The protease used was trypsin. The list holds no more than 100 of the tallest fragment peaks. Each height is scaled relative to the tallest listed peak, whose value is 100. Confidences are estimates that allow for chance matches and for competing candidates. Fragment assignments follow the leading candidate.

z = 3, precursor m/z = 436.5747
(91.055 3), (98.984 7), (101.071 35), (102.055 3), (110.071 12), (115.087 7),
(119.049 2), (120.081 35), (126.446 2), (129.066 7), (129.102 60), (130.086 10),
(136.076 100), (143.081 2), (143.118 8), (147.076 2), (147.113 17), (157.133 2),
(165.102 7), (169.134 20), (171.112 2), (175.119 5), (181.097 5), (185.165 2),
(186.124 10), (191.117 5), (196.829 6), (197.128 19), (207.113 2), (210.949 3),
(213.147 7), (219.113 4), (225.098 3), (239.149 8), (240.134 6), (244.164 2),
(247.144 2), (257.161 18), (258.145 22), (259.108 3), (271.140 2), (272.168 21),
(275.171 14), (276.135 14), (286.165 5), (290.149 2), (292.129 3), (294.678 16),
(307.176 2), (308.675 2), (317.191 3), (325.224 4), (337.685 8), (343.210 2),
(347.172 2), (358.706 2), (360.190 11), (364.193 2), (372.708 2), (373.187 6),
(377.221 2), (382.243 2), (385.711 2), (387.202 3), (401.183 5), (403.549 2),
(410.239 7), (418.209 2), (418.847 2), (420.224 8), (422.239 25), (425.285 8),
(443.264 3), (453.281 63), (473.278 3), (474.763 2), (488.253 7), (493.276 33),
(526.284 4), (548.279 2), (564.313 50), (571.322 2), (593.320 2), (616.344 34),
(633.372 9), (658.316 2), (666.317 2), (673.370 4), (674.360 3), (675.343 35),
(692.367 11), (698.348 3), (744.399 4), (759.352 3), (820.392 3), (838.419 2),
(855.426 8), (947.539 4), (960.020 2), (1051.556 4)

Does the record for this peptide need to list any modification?
No, nothing to report.

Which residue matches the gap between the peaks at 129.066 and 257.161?
They sit 128.095 apart, and that matches lysine (K) (residue mass 128.095).

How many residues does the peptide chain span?
12 amino acid residues.

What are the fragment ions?
101.07 (a2) | 115.09 (int AA-CO) | 120.08 (b3-H2O 2+) | 129.07 (b2) | 129.10 (y1-H2O) | 130.09 (y1-NH3) | 136.08 (immonium Y) | 143.08 (int AA) | 147.11 (y1) | 169.13 (int PV-CO) | 186.12 (int GK) | 191.12 (int AF-CO) | 197.13 (int PV) | 219.11 (int AF) | 239.15 (b3-H2O) | 240.13 (b3-NH3) | 247.14 (y4 2+) | 257.16 (b3) | 258.15 (y2-NH3) | 271.14 (int QAA) | 275.17 (y2) | 276.14 (int FQ) | 290.15 (int AAF) | 292.13 (int YQ) | 308.68 (b6 2+) | 325.22 (int KPV) | 347.17 (int AFQ) | 360.19 (int PVY) | 364.19 (b7-NH3 2+) | 372.71 (b7 2+) | 382.24 (int GKPV) | 418.21 (int QAAF) | 422.24 (y3) | 425.29 (a5) | 453.28 (b5) | 488.25 (int PVYQ) | 493.28 (y4) | 526.28 (y9 2+) | 564.31 (y5) | 616.34 (b6) | 675.34 (y6-NH3) | 692.37 (y6) | 744.40 (b7) | 855.43 (y7) | 1051.56 (y9)

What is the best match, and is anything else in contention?
AGKPVYQAAFQK
ID confidence: 0.99